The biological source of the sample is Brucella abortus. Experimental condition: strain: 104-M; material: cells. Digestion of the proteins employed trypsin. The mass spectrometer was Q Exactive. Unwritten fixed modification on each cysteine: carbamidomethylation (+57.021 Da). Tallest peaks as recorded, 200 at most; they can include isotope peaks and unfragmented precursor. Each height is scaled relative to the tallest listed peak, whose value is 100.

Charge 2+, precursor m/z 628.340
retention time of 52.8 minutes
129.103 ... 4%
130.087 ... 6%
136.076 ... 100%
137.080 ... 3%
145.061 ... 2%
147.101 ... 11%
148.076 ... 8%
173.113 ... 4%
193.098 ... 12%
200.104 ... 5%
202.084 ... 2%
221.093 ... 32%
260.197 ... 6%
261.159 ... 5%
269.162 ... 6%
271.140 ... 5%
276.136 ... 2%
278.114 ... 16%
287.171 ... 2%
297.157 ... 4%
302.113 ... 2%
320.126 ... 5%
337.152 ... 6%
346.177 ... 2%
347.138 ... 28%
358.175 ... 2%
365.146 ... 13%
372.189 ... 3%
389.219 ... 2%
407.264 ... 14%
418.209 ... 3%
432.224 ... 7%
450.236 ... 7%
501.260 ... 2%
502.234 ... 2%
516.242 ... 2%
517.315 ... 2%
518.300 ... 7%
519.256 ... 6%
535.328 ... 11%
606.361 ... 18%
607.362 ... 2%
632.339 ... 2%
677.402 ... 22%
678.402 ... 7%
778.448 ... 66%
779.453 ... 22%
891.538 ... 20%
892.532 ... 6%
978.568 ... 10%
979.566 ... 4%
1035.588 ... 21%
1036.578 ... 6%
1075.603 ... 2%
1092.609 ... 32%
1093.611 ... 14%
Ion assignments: y2 +LK 260.20; y3 +F 407.26; y4 +Q 535.33; y5 +A 606.36; y6 +A 677.40; y7 +T 778.45; y8 +I 891.54; y9 +S 978.57; y10 +G 1035.59; y10++ 518.30; y11 +G 1092.61; b2 +YG 221.09; b3 +G 278.11; b4 +S 365.15; y1-H2O 129.10; y1-NH3 130.09; y4-H2O 517.32; b4-H2O 347.14; a2 193.10; a4 337.15; internal-GS 145.06; internal-AQ 200.10; internal-GGS 202.08; internal-FL 261.16; internal-AAQ 271.14; internal-QF 276.14; internal-TAAQ 372.19; internal-QFL 389.22; internal-AAQF 418.21; imm(Y) 136.08; imm(Y) M+1 137.08; y5 M+1 607.36; y6 M+1 678.40; y7 M+1 779.45; y9 M+1 979.57; y11 M+1 1093.61
Best hit: YGGSITAAQFLK (very high)
Chemical formula: C58H90N14O17
Theoretical neutral mass: 1254.6608 Da
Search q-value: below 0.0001
From protein: Probable cytosol aminopeptidase (pepA, Q57E51)
Location: 438-449
Organism: Brucella abortus
Measured neutral mass: 1254.665 Da
Order not fixed by the main ion series: L11-K12